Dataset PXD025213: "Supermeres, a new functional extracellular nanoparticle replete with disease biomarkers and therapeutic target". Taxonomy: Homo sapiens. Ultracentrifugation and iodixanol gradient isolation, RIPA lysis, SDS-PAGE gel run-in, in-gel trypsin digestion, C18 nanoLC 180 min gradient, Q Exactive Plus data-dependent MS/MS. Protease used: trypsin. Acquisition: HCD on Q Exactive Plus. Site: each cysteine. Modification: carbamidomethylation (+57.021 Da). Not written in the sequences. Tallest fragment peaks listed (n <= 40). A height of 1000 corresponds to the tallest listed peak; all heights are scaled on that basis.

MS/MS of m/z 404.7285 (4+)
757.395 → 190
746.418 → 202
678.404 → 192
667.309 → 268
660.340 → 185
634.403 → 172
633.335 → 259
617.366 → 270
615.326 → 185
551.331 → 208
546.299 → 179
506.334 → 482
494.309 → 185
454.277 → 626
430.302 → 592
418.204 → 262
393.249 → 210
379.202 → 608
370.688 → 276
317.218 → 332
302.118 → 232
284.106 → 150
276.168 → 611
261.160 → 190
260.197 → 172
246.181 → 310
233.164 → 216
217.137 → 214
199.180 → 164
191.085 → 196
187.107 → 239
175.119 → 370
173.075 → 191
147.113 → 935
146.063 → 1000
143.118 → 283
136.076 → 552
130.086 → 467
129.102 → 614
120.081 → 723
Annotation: 175.119 -> y1, 370.688 -> y6-NH3 2+, 379.202 -> y6 2+, 418.204 -> y3, 546.299 -> y4, 615.326 -> b5-H2O, 633.335 -> b5, 660.340 -> y5, 746.418 -> b6, 757.395 -> y6
Leading candidate: [Delta:H(2)C(2)]-ELHINLIPNKQDR (80%)
Measured neutral mass: 1614.885 Da